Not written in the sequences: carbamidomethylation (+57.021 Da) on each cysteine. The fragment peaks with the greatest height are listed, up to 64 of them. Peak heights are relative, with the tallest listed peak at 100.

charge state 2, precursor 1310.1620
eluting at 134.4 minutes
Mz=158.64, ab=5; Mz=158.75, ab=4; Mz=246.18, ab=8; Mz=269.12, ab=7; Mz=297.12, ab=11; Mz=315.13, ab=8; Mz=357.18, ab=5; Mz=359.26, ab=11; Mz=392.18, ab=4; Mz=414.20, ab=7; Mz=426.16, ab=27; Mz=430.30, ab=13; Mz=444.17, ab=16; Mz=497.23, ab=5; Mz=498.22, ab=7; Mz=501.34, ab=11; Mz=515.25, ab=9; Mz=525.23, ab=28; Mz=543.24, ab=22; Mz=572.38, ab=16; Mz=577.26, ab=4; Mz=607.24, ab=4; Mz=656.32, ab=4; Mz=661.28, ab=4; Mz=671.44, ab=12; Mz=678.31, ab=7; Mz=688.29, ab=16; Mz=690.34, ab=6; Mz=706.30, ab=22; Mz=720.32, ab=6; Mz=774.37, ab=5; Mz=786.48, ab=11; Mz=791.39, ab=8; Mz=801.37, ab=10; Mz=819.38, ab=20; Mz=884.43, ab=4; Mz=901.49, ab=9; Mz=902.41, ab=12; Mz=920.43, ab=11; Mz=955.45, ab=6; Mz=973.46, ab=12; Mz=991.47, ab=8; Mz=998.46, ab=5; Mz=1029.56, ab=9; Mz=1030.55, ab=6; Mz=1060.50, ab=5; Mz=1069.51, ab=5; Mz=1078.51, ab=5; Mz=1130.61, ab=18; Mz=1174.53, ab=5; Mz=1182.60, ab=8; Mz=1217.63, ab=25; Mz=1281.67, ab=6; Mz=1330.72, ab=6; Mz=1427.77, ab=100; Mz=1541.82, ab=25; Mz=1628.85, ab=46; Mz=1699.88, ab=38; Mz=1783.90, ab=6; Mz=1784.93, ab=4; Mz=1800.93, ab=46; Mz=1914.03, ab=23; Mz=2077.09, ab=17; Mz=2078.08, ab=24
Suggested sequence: EGGAEVYLTASNPLSTQDDVAAALVK
Estimated confidence: 99%
Lower-ranked matches: none in contention
Modifications: none
Monoisotopic mass: 2618.3075 Da
Precursor mass error: +0.7 ppm
Measured neutral mass: 2618.309 Da
Fragment ions: 246.18 (y2), 359.26 (y3), 430.30 (y4), 501.34 (y5), 572.38 (y6), 671.44 (y7), 786.48 (y8), 901.49 (y9), 1029.56 (y10), 1130.61 (y11), 1217.63 (y12), 1330.72 (y13), 1427.77 (y14), 1541.82 (y15), 1628.85 (y16), 1699.88 (y17), 1800.93 (y18), 1914.03 (y19), 2077.09 (y20), 315.13 (b4), 444.17 (b5), 543.24 (b6), 706.30 (b7), 819.38 (b8), 920.43 (b9), 991.47 (b10), 1078.51 (b11), 1783.90 (y18-NH3), 297.12 (b4-H2O), 426.16 (b5-H2O), 525.23 (b6-H2O), 688.29 (b7-H2O), 801.37 (b8-H2O), 973.46 (b10-H2O), 1060.50 (b11-H2O), 1174.53 (b12-H2O), 515.25 (a6), 678.31 (a7), 791.39 (a8), 357.18 (int. GAEV), 392.18 (int. EVY), 2078.08 (y20 13C)

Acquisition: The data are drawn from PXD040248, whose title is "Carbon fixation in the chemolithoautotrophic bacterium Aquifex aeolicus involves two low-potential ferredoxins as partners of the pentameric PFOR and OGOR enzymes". Taxon: Aquifex aeolicus. Conditions of this sample: strain: VF5; material: cells; medium: SME mineral medium with H2/CO2 and thiosulfate; time: late exponential phase; extract: soluble fraction. Digestion: trypsin. The measurements used Q Exactive as the mass spectrometer and HCD for fragmentation.